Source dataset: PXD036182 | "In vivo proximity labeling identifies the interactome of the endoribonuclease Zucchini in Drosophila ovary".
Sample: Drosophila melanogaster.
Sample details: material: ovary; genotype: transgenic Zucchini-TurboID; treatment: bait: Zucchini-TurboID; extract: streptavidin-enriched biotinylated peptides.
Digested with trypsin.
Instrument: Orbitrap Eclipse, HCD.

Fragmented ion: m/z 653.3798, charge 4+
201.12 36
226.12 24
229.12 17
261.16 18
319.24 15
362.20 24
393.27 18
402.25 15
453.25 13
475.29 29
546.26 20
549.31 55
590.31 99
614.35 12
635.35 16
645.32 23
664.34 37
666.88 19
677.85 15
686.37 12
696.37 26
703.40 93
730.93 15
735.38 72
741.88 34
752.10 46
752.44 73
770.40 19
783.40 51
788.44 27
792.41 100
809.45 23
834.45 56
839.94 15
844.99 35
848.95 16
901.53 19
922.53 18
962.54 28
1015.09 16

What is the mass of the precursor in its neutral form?
Neutral mass = 4 × (m/z − 1.00728) = 2609.490 Da.

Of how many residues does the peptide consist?
24 residues.

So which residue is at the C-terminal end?
Arginine, i.e. R.

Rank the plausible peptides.
DLKPQNLLIDKSGLIKVADFGLGR (99%)

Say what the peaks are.
402.25 y4
549.31 y5
664.34 y6
735.38 y7
834.45 y8
962.54 y9
666.88 y13++
730.93 y14++
788.44 y15++
844.99 y16++
901.53 y17++
1015.09 y19++
752.10 y21+++
229.12 b2
696.37 b6
809.45 b7
922.53 b8
201.12 a2
226.12 PQ internal
453.25 PQNL internal
752.44 y21+++ 13C